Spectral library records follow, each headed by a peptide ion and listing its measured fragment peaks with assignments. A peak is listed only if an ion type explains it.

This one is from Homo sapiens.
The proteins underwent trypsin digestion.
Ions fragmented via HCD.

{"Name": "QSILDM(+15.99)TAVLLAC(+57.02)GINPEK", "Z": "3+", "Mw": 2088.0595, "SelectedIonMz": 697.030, "ms2": [
  {"mz": 101.0711, "intensity": 32, "ann": "a1+"},
  {"mz": 102.0553, "intensity": 26, "ann": "imm. E"},
  {"mz": 129.1024, "intensity": 100, "ann": "y1-H2O+"},
  {"mz": 130.0861, "intensity": 39, "ann": "y1-NH3+"},
  {"mz": 133.0429, "intensity": 31, "ann": "imm. C(cam)"},
  {"mz": 147.1129, "intensity": 73, "ann": "y1+"},
  {"mz": 258.1444, "intensity": 15, "ann": "y2-H2O+"},
  {"mz": 311.1707, "intensity": 25, "ann": "b3-H2O+"},
  {"mz": 373.2083, "intensity": 99, "ann": "y3+"},
  {"mz": 470.2280, "intensity": 17, "ann": "y4-NH3+"},
  {"mz": 487.2545, "intensity": 71, "ann": "y4+"},
  {"mz": 657.3552, "intensity": 44, "ann": "y6+"},
  {"mz": 817.3861, "intensity": 40, "ann": "y7+"},
  {"mz": 858.4060, "intensity": 28, "ann": "b8-H2O+"},
  {"mz": 888.4230, "intensity": 71, "ann": "y8+"},
  {"mz": 957.4692, "intensity": 29, "ann": "b9-H2O+"},
  {"mz": 975.4802, "intensity": 35, "ann": "b9+"},
  {"mz": 1001.5066, "intensity": 37, "ann": "y9+"},
  {"mz": 1114.5848, "intensity": 17, "ann": "y10+"}
]}
Confidence: confident